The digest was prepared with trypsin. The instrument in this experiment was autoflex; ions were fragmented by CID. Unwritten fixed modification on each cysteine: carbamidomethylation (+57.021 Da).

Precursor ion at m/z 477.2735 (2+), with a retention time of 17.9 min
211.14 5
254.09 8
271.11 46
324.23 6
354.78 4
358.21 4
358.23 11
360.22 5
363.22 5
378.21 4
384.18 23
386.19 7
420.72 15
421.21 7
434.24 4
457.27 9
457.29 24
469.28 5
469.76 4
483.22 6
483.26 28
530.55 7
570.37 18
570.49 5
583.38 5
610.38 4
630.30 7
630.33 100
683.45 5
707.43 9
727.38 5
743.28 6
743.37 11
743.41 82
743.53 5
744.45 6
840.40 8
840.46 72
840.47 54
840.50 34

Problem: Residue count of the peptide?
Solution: It contains 8 residues.

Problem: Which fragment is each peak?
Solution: y2 at 271.11; y3 at 384.18; y4 at 483.26; y5 at 630.33; y6 at 743.41; y7 at 840.46; b2 at 211.14; b3 at 324.23; b5 at 570.37; b6 at 683.45; internal PLFVIH at 707.43

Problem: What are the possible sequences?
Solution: {"LPLFVIHD": "almost certain"}